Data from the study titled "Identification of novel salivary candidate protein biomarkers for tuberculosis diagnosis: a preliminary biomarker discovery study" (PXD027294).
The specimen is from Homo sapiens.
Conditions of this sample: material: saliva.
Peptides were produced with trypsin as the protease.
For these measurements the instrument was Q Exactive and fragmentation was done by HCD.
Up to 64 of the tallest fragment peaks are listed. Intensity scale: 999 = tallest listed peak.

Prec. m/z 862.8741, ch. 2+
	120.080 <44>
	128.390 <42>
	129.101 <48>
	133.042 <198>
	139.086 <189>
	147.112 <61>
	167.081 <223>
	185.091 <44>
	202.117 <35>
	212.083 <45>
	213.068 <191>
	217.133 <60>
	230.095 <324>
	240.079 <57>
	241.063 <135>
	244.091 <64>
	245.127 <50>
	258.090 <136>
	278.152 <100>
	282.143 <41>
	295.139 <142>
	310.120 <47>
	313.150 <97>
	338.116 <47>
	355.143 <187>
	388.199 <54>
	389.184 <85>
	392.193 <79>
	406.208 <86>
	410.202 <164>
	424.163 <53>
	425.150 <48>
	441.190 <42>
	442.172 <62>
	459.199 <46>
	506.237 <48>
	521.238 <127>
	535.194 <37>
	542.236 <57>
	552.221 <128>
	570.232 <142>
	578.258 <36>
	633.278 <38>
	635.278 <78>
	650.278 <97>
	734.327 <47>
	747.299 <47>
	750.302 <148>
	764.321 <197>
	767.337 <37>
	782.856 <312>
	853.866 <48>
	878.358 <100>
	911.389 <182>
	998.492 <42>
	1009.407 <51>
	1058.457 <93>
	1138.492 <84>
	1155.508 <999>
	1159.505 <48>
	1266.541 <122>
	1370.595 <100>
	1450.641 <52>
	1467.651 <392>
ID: C(cam)PPSQPFFNEDQMK
P(correct): 99%
Modified residues: carbamidomethylation on C1 | Elemental formula: C75H109N19O24S2 | Theoretical neutral mass: 1723.7334 Da | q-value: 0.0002 | Protein match: Mucin-5B (MUC5B, Q9HC84) | Order not shown by the fragments: none
Interpreted peaks:
  120.080 immonium F
  129.101 y1-H2O
  133.042 a1
  147.112 y1
  167.081 internal PS-H2O
  185.091 internal PS
  217.133 internal PF-CO
  230.095 a2
  240.079 b2-H2O
  244.091 internal NE
  245.127 internal PF
  258.090 b2
  278.152 y2
  282.143 internal PPS
  295.139 internal PSQ-H2O
  313.150 internal PSQ
  355.143 b3
  388.199 y3-H2O
  389.184 y3-NH3
  392.193 internal PFF
  406.208 y3
  410.202 internal PPSQ
  424.163 b4-H2O
  442.172 b4
  506.237 internal PFFN
  521.238 y4
  542.236 a5
  552.221 b5-H2O
  570.232 b5
  578.258 y9^2
  633.278 y10-H2O^2
  635.278 internal PFFNE
  650.278 y5
  734.327 y12^2
  747.299 y6-NH3
  750.302 internal PFFNED
  764.321 y6
  782.856 y13^2
  853.866 parent-H2O^2
  911.389 y7
  1058.457 y8
  1138.492 y9-NH3
  1155.508 y9
  1266.541 y10-NH3
  1370.595 y11
  1467.651 y12